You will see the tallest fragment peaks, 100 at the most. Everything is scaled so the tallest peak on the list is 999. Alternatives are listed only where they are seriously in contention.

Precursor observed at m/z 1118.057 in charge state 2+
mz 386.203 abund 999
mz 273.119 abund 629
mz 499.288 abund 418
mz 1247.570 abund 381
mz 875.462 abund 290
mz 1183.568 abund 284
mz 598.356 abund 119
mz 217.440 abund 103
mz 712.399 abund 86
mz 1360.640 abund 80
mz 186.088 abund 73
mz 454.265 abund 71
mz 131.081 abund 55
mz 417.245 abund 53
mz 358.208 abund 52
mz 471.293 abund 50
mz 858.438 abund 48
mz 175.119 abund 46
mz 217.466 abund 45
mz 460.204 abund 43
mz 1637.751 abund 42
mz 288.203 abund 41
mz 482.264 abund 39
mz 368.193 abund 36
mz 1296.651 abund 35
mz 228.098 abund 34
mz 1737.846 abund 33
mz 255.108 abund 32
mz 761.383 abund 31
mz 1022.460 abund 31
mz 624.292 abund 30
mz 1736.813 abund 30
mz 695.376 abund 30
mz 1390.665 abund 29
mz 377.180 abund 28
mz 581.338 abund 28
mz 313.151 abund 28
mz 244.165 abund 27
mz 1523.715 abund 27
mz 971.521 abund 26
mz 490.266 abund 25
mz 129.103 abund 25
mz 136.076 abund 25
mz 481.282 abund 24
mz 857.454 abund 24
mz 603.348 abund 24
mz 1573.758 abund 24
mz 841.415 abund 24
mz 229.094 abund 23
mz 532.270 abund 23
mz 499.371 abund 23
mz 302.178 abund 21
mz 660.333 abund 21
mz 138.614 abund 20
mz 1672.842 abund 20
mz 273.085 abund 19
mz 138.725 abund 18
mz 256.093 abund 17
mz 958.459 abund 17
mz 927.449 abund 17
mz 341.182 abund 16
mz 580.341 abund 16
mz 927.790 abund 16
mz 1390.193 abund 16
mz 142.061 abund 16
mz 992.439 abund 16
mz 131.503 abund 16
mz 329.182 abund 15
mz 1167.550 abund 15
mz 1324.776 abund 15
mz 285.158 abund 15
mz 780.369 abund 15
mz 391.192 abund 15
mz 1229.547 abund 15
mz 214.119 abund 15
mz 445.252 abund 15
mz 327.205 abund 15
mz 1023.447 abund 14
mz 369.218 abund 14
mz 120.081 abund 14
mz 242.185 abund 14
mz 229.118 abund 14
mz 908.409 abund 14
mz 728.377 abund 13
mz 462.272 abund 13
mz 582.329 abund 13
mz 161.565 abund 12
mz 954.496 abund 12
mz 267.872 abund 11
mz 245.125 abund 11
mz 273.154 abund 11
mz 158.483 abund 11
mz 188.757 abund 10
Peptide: [Carbamidomethyl]-TNLIVNYLPQNM[Oxidation]TQDELR
Reliability: 60%
Competing matches: n/a
Precursor neutral mass: 2234.099 Da
Assigned peaks: 386.203 [b3] | 273.119 [b2] | 499.288 [b4] | 1247.570 [y10] | 875.462 [b7] | 1183.568 [y10-64] | 598.356 [b5] | 712.399 [b6] | 1360.640 [y11] | 131.081 [a1] | 417.245 [y3] | 358.208 [a3] | 471.293 [a4] | 858.438 [b7-17] | 175.119 [y1] | 1637.751 [y13] | 288.203 [y2] | 482.264 [b4-17] | 368.193 [b3-18] | 1296.651 [y11-64] | 255.108 [b2-18] | 761.383 [y6] | 1022.460 [y8] | 624.292 [y10^2+] | 1736.813 [y14] | 695.376 [b6-17] | 377.180 [int. VNY] | 581.338 [b5-17] | 1523.715 [y12] | 971.521 [b8-17] | 490.266 [int. IVNY] | 136.076 [Y immonium] | 481.282 [b4-18] | 857.454 [b7-18] | 1573.758 [y13-64] | 532.270 [y4] | 660.333 [y5] | 256.093 [b2-17] | 958.459 [y8-64] | 580.341 [b5-18] | 1229.547 [y10-18] | 214.119 [int. VN] | 327.205 [int. IVN] | 908.409 [y7] | 245.125 [a2]

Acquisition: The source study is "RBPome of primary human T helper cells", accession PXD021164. The sample material stems from Homo sapiens. Sample details: material: CD4+ T helper cells (TH0 culture); treatment: UV crosslinking; extract: oligo-dT RNA interactome capture eluate, RNase treated. The digestion used trypsin. Which instrument and fragmentation? Q Exactive HF and HCD.